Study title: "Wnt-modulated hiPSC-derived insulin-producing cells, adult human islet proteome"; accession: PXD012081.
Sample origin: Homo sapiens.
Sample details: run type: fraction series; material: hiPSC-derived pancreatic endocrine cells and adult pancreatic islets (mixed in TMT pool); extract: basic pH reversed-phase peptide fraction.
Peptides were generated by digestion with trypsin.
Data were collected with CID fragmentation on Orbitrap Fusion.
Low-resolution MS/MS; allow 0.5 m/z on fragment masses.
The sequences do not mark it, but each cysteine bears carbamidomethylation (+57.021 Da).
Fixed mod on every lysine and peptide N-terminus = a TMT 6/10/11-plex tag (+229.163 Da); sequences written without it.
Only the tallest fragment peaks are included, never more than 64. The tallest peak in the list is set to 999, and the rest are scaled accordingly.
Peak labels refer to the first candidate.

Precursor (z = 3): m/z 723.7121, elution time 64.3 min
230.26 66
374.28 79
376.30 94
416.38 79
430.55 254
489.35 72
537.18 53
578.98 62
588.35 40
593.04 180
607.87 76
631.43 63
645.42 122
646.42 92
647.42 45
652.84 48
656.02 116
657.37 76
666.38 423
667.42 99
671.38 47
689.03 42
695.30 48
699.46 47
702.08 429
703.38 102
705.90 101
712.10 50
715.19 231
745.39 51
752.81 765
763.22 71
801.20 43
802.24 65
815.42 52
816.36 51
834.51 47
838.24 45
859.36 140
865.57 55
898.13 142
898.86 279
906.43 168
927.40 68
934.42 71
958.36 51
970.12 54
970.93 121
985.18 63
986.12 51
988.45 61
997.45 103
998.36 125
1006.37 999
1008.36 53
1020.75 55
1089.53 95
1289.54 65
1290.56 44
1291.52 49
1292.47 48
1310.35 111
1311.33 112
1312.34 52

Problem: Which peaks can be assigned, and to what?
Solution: b5^2 at 430.55, b8^2 at 593.04, y11^2 at 656.02, b9^2 or y5 at 666.38, b11^2 at 752.81, y6-18 at 763.22, y7 at 838.24, b5 at 859.36, y14^2 or b13^2 at 898.13, y8 at 985.18, b15^2 at 998.36, y11 at 1310.35, y11 M+1 at 1311.33

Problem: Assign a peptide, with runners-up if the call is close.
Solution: SGAGKPPMFGDYEAQR
Reliability: very high
Could also be: none found

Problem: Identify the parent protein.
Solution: Dolichyl pyrophosphate Man9GlcNAc2 alpha-1,3-glucosyltransferase (ALG6, Q9Y672), residues 27 to 42.

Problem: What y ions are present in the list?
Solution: y7, y8 and y11.

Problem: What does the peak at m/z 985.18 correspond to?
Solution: It is y8 at m/z 985.18: the last 8 residues (FGDYEAQR), charge 1+.

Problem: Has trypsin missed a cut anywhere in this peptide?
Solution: None present.